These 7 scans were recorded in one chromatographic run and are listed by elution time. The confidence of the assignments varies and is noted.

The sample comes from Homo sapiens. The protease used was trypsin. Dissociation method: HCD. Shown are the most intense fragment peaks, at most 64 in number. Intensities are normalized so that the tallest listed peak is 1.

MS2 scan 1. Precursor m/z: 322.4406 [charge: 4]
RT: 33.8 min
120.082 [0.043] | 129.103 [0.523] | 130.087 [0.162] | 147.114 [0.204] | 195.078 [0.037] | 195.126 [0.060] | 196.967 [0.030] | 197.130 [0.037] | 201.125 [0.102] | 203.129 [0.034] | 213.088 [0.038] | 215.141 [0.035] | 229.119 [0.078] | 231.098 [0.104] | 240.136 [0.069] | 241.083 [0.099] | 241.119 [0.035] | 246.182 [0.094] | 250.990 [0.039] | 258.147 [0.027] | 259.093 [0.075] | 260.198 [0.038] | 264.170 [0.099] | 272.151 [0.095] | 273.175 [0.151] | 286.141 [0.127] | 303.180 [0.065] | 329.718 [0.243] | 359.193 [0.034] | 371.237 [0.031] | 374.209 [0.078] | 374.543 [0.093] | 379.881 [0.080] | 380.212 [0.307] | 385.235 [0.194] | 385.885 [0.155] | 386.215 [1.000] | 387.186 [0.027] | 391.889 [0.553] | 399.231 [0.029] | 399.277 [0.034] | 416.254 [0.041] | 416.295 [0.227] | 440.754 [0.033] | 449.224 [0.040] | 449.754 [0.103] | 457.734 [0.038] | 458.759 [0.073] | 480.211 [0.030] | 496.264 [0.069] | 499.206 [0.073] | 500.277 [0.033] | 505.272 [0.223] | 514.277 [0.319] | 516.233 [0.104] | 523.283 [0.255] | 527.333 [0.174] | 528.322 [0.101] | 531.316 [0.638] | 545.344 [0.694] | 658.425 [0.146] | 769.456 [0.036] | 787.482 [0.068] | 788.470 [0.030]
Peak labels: y1-H2O (129.103) | y1-NH3 (130.087) | y1 (147.114) | internal EE-CO (231.098) | internal KE-H2O (240.136) | internal EE-H2O (241.083) | internal KE (258.147) | internal EE (259.093) | y2 (260.198) | y4-H2O²⁺ (264.170) | y4²⁺ (273.175) | y5²⁺ (329.718) | y6-H2O²⁺ (385.235) | internal KEE (387.186) | y9³⁺ (391.889) | y3-NH3 (399.277) | y7-H2O²⁺ (449.754) | y7²⁺ (458.759) | b4 (500.277) | b8-H2O²⁺ (505.272) | b8²⁺ (514.277) | internal KEEE (516.233) | y8²⁺ (523.283) | y4-H2O (527.333) | y4-NH3 (528.322) | y4 (545.344) | y5 (658.425) | y6-H2O (769.456)
Putative peptide: LKEEEIERLK (secure)
Share of listed intensity explained: 55%

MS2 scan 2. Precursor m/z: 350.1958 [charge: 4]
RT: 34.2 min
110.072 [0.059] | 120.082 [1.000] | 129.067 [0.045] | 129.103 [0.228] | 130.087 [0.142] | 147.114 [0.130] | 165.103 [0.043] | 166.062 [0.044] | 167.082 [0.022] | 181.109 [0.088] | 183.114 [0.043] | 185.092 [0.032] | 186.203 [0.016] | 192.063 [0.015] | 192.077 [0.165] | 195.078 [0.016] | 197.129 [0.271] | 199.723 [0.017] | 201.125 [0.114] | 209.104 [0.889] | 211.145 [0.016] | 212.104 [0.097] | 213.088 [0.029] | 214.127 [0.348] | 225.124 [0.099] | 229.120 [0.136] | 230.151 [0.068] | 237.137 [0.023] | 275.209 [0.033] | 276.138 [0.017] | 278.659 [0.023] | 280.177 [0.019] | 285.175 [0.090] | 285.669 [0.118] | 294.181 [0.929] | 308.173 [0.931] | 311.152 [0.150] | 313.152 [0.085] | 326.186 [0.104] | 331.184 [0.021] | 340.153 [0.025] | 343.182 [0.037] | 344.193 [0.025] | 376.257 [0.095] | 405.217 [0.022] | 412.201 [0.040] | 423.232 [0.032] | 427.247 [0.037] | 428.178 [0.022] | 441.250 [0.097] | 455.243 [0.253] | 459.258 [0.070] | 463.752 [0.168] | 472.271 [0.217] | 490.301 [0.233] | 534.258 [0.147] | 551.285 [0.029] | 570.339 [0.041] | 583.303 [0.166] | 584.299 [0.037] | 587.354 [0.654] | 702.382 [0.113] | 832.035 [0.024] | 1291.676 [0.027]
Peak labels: imm(H) (110.072) | imm(F) (120.082) | y1-H2O (129.103) | y1-NH3 (130.087) | y1 (147.114) | a2 (181.109) | internal DP-CO (185.092) | internal ID-CO (201.125) | b2 (209.104) | internal PN (212.104) | internal DP (213.088) | internal ID (229.120) | internal TK (230.151) | internal HV (237.137) | y2 (275.209) | internal FQ (276.138) | a3 (280.177) | y5-H2O²⁺ (285.175) | y5-NH3²⁺ (285.669) | y5²⁺ (294.181) | b3 (308.173) | internal PNT (313.152) | internal NTK-H2O (326.186) | y6-NH3²⁺ (343.182) | internal NTK (344.193) | y3 (376.257) | a4 (427.247) | internal DPNT (428.178) | internal PNTK (441.250) | b4 (455.243) | y8-NH3²⁺ (463.752) | y8²⁺ (472.271) | y4 (490.301) | b5 (583.303) | y5 (587.354) | y6 (702.382)
Putative peptide: AHVFQIDPNTKK (secure)
Share of listed intensity explained: 80%

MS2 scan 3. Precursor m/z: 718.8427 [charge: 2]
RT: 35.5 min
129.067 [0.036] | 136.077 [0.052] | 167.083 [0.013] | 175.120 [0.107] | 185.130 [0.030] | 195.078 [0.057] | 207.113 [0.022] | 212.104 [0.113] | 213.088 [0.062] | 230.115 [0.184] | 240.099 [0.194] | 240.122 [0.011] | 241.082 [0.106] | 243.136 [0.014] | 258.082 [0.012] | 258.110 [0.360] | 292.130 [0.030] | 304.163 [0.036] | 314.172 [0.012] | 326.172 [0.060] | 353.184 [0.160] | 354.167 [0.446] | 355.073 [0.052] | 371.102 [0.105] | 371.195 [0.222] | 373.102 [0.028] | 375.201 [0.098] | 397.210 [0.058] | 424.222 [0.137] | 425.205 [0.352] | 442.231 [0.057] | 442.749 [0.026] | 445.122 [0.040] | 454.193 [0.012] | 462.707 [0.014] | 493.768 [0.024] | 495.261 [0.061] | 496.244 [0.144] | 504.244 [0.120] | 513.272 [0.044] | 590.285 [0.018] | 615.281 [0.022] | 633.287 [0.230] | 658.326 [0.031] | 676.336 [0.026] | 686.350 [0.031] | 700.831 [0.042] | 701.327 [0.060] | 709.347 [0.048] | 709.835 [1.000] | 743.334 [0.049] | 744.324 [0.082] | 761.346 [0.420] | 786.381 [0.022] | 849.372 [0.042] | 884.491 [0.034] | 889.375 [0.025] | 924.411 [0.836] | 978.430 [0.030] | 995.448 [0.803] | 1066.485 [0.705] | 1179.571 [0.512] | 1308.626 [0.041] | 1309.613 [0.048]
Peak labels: imm(Y) (136.077) | y1 (175.120) | internal LA (185.130) | a2 (230.115) | b2-H2O (240.099) | b2-NH3 (241.082) | internal Q[Deamidated]L (243.136) | b2 (258.110) | internal YQ (292.130) | y2 (304.163) | internal Q[Deamidated]LA (314.172) | b3-H2O (353.184) | b3-NH3 (354.167) | b3 (371.195) | y3 (375.201) | b4-H2O (424.222) | b4-NH3 (425.205) | b4 (442.231) | y7-NH3²⁺ (454.193) | y7²⁺ (462.707) | b5-H2O (495.261) | b5-NH3 (496.244) | y4 (504.244) | b5 (513.272) | y10²⁺ (590.285) | y5-H2O (615.281) | y5 (633.287) | b6-H2O (658.326) | b6 (676.336) | precursor-H2O²⁺ (709.835) | y6-H2O (743.334) | y6-NH3 (744.324) | y6 (761.346) | b7-H2O (786.381) | y7 (924.411) | y8-NH3 (978.430) | y8 (995.448) | y9 (1066.485) | y10 (1179.571)
Putative peptide: QQ[Deamidated]LAAYQEEAER (secure)
Share of listed intensity explained: 88%

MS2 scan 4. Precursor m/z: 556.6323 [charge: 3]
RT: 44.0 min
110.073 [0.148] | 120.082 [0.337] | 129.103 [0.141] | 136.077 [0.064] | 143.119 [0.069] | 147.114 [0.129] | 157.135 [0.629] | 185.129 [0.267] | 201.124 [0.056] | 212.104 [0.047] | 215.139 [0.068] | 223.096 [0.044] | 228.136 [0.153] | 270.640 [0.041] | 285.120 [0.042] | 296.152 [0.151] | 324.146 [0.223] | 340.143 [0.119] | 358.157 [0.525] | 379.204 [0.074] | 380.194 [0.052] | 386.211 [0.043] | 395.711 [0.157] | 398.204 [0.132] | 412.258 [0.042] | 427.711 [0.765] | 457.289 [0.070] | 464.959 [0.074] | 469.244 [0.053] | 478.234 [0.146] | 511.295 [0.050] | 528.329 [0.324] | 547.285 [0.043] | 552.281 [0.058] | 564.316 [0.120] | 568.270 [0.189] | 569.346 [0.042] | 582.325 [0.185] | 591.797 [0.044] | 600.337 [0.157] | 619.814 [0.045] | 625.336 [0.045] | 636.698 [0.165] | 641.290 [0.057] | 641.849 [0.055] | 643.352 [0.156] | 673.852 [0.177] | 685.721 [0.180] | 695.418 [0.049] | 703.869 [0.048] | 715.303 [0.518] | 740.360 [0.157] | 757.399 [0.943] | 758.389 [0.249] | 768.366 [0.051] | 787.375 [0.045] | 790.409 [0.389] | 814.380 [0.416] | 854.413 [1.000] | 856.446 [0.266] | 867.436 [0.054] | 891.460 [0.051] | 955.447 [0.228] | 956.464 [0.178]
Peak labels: imm(F) (120.082) | y1-H2O (129.103) | y1 (147.114) | a2 (157.135) | b2 (185.129) | y7-CH4SO²⁺ (395.711) | b4 (412.258) | y7²⁺ (427.711) | y8²⁺ (478.234) | b6-H2O (582.325) | b6 (600.337) | y11-H2O²⁺ (619.814) | b7-H2O (695.418) | y14-NH3²⁺ (790.409) | y7 (854.413) | y8-CH4SO (891.460)
Putative peptide: AIINSTITPNM[Oxidation]TFTK (probable)
Share of listed intensity explained: 39%

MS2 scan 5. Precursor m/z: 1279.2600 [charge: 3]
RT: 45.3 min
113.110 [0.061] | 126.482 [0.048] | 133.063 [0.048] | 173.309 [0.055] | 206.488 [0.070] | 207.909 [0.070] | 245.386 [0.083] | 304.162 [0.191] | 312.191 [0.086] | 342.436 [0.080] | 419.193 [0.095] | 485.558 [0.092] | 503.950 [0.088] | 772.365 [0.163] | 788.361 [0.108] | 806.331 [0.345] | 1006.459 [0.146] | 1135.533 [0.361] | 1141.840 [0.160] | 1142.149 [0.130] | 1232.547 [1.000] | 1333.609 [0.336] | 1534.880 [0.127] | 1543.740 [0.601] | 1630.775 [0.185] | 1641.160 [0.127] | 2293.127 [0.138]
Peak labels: y2 (304.162) | y3 (419.193) | y14²⁺ (772.365) | y7 (806.331) | y9 (1006.459) | b10 (1135.533) | y11 (1232.547) | y12 (1333.609) | y14 (1543.740) | y15 (1630.775)
Putative peptide: SQEKMELTSTPSQESAGGDLQSPLTPESINGTDDER picked at isotope +1 (favoured); or SQEKMELTSTPSQ[Deamidated]ESAGGDLQSPLTPESINGTDDER (outside chance); or SQEKMELTSTPSQESAGGDLQ[Deamidated]SPLTPESINGTDDER (outside chance)

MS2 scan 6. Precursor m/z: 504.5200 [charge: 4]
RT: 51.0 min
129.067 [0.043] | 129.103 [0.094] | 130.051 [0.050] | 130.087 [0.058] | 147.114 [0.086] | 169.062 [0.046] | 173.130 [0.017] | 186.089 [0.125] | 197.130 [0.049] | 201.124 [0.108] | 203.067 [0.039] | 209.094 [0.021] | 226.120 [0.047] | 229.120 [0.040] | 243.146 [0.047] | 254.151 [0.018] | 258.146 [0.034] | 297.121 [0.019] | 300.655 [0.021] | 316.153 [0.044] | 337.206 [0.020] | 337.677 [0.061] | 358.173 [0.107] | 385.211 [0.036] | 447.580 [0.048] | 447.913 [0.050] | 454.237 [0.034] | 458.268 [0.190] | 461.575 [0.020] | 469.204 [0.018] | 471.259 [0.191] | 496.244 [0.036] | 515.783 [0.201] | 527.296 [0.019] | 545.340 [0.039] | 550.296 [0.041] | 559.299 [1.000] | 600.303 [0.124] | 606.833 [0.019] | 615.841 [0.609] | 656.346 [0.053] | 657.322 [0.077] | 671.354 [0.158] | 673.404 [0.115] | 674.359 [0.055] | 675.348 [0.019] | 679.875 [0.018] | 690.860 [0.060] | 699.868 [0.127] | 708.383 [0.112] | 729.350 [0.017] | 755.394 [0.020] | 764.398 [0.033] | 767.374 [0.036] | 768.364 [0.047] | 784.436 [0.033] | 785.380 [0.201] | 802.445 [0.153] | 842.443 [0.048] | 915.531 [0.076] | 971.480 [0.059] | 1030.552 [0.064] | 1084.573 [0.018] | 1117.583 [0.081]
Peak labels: y1-H2O (129.103) | y1-NH3 (130.087) | y1 (147.114) | internal LS-CO (173.130) | internal GQ (186.089) | internal LS (201.124) | internal SD (203.067) | b2-NH3 (226.120) | internal DL (229.120) | b2 (243.146) | y2-H2O (258.146) | b5²⁺ (300.655) | internal LSD (316.153) | y5²⁺ (337.206) | b3 (358.173) | b4-NH3 (454.237) | y7²⁺ (458.268) | b4 (471.259) | y8²⁺ (515.783) | internal LEQR (527.296) | y4 (545.340) | y9-H2O²⁺ (550.296) | y9²⁺ (559.299) | b5 (600.303) | y10-H2O²⁺ (606.833) | y10²⁺ (615.841) | b6 (657.322) | y11-NH3²⁺ (671.354) | y5 (673.404) | y11²⁺ (679.875) | y12-NH3²⁺ (699.868) | y12²⁺ (708.383) | y13-NH3²⁺ (764.398) | b7-H2O (767.374) | b7-NH3 (768.364) | y6-H2O (784.436) | b7 (785.380) | y6 (802.445) | y7 (915.531) | y8 (1030.552) | y9 (1117.583)
Putative peptide: NKDLEGQLSDLEQRLEK (secure)
Share of listed intensity explained: 84%

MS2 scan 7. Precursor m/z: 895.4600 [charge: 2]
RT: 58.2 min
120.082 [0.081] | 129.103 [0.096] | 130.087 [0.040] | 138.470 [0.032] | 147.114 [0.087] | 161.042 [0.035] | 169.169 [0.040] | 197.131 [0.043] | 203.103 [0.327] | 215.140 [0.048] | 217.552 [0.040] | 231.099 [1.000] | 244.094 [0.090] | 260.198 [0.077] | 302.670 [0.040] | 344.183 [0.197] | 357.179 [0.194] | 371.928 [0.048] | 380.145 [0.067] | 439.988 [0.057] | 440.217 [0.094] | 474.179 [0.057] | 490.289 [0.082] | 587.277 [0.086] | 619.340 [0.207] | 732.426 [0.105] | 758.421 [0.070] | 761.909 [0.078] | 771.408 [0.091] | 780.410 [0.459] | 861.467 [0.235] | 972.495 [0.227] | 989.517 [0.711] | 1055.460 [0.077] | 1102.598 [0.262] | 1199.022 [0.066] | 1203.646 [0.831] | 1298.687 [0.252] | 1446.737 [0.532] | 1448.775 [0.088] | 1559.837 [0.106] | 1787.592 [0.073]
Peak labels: y1-H2O (129.103) | y1-NH3 (130.087) | y1 (147.114) | internal TI-H2O (197.131) | a2 (203.103) | internal TI (215.140) | b2 (231.099) | internal NQ[Deamidated] (244.094) | y2 (260.198) | b3 (344.183) | internal ELN (357.179) | b4-H2O (440.217) | y4 (490.289) | b5 (587.277) | y5 (619.340) | y6 (732.426) | y13-H2O²⁺ (771.408) | y13²⁺ (780.410) | y7 (861.467) | y8-NH3 (972.495) | y8 (989.517) | y9 (1102.598) | y10 (1203.646) | y12 (1446.737) | y13 (1559.837)
Putative peptide: TELNQ[Deamidated]TIQELEETLK (favoured); or TELN[Deamidated]QTIQELEETLK (outside chance)